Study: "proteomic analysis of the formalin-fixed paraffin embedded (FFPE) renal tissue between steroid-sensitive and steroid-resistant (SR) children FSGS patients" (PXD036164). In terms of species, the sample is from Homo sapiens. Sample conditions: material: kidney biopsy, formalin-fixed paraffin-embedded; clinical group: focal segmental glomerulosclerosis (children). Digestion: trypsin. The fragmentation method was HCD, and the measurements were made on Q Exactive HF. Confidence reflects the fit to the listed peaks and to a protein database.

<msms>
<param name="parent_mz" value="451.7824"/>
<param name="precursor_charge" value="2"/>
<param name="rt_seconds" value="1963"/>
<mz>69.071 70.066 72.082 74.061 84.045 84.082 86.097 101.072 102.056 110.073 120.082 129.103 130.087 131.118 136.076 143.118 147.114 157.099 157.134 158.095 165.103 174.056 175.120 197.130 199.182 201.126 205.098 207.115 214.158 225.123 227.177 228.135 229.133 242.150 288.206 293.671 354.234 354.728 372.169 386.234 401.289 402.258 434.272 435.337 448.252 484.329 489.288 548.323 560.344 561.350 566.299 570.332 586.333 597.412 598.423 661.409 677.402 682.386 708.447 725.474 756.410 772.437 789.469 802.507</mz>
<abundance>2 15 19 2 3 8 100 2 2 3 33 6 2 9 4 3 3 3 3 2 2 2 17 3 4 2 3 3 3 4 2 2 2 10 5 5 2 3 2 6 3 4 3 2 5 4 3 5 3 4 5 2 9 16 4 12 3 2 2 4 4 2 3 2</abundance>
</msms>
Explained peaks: 175.120 -> y1 | 288.206 -> y2 | 401.289 -> y3 | 548.323 -> y4 | 661.409 -> y5 | 789.469 -> y6 | 242.150 -> b2 | 158.095 -> y1-NH3 | 484.329 -> y4-CH4SO | 597.412 -> y5-CH4SO | 725.474 -> y6-CH4SO | 772.437 -> y6-NH3 | 225.123 -> b2-NH3 | 214.158 -> a2 | 199.182 -> internal LL-CO | 227.177 -> internal LL | 84.045 -> imm(Q-NH3) | 86.097 -> imm(L/I) | 101.072 -> imm(Q)
Top hit: IQIM[+15.9949]LLR [99%]
Modified residues: oxidation on M4; Formula: C40H75N11O10S; Monoisotopic mass: 901.5419 Da; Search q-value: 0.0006; Species: Homo sapiens; Order not shown by the fragments: none